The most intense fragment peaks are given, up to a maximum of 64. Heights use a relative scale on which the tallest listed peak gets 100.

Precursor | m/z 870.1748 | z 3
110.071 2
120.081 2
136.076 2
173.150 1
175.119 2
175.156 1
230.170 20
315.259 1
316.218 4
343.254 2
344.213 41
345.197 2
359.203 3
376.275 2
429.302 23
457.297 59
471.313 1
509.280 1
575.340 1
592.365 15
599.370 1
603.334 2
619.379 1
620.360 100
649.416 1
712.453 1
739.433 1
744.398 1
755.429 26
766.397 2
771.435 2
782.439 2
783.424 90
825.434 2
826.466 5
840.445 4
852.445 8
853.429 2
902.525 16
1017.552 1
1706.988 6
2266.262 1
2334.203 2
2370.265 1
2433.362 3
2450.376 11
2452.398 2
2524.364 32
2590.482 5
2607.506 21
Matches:
1. [+229.1629]-IQQLVK[+229.1629]EFFN[+0.9840]GK[+229.1629]EPSR, probability 0.90
Elemental formula: C111[13C]12H197N26[15N]3O32; Monoisotopic mass: 2607.4993 Da; Share of listed intensity explained: 11%; From protein: Endoplasmic reticulum chaperone BiP (HSPA5, P11021); Protein positions: 371-386
Ion assignments:
110.071 2 unknown
120.081 2 imm F
136.076 2 unknown
173.150 1 unknown
175.119 2 y1
175.156 1 unknown
230.170 20 intact tag
315.259 1 a1
316.218 4 unknown
343.254 2 b1
344.213 41 unknown
345.197 2 unknown
359.203 3 y3
376.275 2 unknown
429.302 23 unknown
457.297 59 unknown
471.313 1 b2
509.280 1 y7^2
575.340 1 unknown
592.365 15 unknown
599.370 1 b3
603.334 2 unknown
619.379 1 unknown
620.360 100 unknown
649.416 1 b7^2
712.453 1 b4
739.433 1 unknown
744.398 1 unknown
755.429 26 unknown
766.397 2 unknown
771.435 2 unknown
782.439 2 unknown
783.424 90 unknown
825.434 2 unknown
826.466 5 unknown
840.445 4 unknown
852.445 8 unknown
853.429 2 unknown
902.525 16 y6
1017.552 1 y7
1706.988 6 b10
2266.262 1 y15
2334.203 2 unknown
2370.265 1 unknown
2433.362 3 unknown
2450.376 11 unknown
2452.398 2 unknown
2524.364 32 unknown
2590.482 5 unknown
2607.506 21 unknown

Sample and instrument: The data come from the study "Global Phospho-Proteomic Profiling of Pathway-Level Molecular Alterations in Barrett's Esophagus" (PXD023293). Sample organism: Homo sapiens. Recorded for this sample: material: esophageal biopsy; multiplexed: Barrett's esophagus, paired adjacent normal and non-Barrett's control biopsies. The digestion used trypsin. Instrument: Q Exactive HF-X. The software merged each recognised isotope cluster into one peak at charge 1.